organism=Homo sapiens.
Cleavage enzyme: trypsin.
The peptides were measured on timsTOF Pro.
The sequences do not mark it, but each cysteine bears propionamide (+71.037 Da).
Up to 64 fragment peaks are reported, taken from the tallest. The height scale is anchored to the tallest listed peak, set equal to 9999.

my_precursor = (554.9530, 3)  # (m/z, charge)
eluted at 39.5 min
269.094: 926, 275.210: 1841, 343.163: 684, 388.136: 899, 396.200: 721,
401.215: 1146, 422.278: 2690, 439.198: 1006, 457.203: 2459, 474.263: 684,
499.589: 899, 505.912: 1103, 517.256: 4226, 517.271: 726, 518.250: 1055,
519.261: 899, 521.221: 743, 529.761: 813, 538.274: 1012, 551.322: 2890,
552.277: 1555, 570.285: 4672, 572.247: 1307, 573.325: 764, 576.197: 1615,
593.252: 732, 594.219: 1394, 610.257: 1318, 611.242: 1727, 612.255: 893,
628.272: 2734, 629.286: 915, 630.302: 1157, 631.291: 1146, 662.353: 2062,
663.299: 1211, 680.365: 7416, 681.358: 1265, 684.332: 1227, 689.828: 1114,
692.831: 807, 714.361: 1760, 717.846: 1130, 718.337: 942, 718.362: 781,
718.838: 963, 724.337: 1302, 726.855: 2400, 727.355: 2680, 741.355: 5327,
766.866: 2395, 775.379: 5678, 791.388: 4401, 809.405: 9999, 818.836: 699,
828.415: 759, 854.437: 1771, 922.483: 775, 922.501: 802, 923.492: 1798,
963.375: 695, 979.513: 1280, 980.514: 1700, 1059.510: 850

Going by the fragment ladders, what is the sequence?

The neutral mass of the precursor (m/z 554.9530, 3+) is 1661.837 Da.

The y ladder begins at 19.018 (water plus a proton) and is read from the C-terminus:
y2 275.210: +256.192 = tentatively K + K
y3 422.278: +147.068 = F
y4 551.322: +129.044 = E
y5 680.365: +129.043 = E
y6 809.405: +129.040 = E
y7 922.483: +113.078 = L/I
y8 979.513: +57.030 = G
Subtract the last y ion from the whole peptide (MH+): 683.33 = a gap that this step does not resolve

b series (read from the N-terminus; start 1.007, a proton):
b(n) 570.285: +569.278 = a gap that this step does not resolve
b(n) 684.332: +114.047 = N
b(n) 741.355: +57.023 = G
b(n) 854.437: +113.082 = L/I

Result: [569.278]NGLEEEF[256.192], incomplete where a mass is shown. Any L could be I.

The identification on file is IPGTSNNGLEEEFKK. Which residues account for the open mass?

569.278 = IPGTSN (calculated 569.281)
256.192 = KK (calculated 256.190)
Calculated mass 1661.826 Da; observed 1661.837 Da.

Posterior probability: 99%
Fragment matches: y(2) = 275.210, y(3) = 422.278, y(4) = 551.322, y(5) = 680.365, y(6) = 809.405, y(7) = 922.483, y(8) = 979.513, y(13) 2+ = 726.855, y(14) 2+ = 775.379, y(14) 3+ = 517.256, b(6) = 570.285, b(7) = 684.332, b(8) = 741.355, b(9) = 854.437, y(5)-H2O = 662.353, y(6)-H2O = 791.388, y(6)-H2O 2+ = 396.200, y(9)-H2O 2+ = 538.274, y(12)-NH3 2+ = 689.828, y(13)-H2O 2+ = 717.846, y(13)-NH3 2+ = 718.337, y(14)-NH3 2+ = 766.866, b(6)-H2O = 552.277, b(8)-NH3 = 724.337, int(PGTS) = 343.163, int(EEE) = 388.136, int(PGTSN) = 457.203, y(13)-NH3 2+ isotope = 718.838, y(13) 2+ isotope = 727.355